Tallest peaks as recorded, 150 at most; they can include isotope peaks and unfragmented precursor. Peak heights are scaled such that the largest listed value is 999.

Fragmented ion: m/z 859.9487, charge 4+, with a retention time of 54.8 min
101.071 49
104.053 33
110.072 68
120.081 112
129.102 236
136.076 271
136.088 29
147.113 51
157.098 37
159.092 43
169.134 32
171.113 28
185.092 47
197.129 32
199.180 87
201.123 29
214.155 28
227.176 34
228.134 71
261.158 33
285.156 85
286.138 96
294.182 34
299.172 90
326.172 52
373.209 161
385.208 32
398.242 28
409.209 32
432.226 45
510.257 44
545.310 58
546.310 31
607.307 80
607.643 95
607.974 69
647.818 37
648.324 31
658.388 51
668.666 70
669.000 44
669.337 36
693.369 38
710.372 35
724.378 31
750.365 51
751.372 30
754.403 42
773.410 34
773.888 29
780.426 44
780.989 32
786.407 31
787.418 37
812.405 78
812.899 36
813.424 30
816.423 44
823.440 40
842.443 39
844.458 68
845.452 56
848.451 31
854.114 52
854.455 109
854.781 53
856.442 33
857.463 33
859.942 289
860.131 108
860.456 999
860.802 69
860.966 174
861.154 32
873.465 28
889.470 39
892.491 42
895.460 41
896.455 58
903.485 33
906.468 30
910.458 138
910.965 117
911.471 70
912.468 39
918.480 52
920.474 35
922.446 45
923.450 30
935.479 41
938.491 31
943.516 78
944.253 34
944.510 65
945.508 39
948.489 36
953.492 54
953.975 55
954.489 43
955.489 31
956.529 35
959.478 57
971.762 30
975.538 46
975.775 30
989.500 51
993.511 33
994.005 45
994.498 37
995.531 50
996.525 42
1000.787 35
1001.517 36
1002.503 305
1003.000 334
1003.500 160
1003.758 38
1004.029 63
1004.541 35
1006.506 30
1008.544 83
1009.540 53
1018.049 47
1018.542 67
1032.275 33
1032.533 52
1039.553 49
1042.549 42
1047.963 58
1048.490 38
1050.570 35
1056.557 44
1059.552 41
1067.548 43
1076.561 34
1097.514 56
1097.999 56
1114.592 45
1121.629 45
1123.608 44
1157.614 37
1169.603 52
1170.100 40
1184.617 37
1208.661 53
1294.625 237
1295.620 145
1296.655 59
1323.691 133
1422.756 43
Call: GVQFLLDAVVDYLPSPVETVPAHAESTLDPEK
Match probability: 99%
Calculated mass: 3435.7450 Da
Intensity explained: 45%
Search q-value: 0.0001
Source protein: Elongation factor G (fusA, B2UMU2)
Observed mass: 3435.766 Da
Order not fixed by the main ion series: G1-V2, D7-A8, V10-D11, Y12-L13, P16-V17, E18-V20, P21-D29, P30-E31
Ion assignments:
mz,ion
101.071,Imm-Q
110.072,Imm-H
120.081,Imm-F
129.102,a2
136.076,Imm-Y
147.113,y1
157.098,b2
169.134,int. PV-CO
171.113,int. AV
185.092,int. PS
197.129,int. PV
199.180,int. LL-CO
201.123,int. TV
227.176,int. LL
228.134,int. VQ
261.158,int. FL
285.156,b3
286.138,int. DAV
326.172,int. PVE
373.209,y3
385.208,int. DAVV
432.226,b4
510.257,int. PSPVE
545.310,b5
546.310,b5 isotope
607.307,y17+++
607.643,y17+++ isotope
607.974,y17+++ 2nd isotope
647.818,y12++
648.324,y12++ isotope
658.388,b6
668.666,y19+++
669.000,y19+++ isotope
669.337,y19+++ 2nd isotope
812.405,y15++
812.899,y15++ isotope
844.458,b8
859.942,parent++++
910.458,y17++
910.965,y17++ isotope
911.471,y17++ 2nd isotope
943.516,b9
953.975,y18++
1002.503,y19++
1003.000,y19++ isotope
1003.500,y19++ 2nd isotope
1157.614,b11
1294.625,y12
1295.620,y12 isotope

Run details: The sample originates from Akkermansia muciniphila ATCC BAA-835. Recorded for this sample: strain: MucT (ATCC BAA-835); material: cells; medium: basal medium; treatment: vehicle control; time: 21 h. Protease for the digest: trypsin. Recorded with HCD fragmentation (instrument: Orbitrap Exploris 480).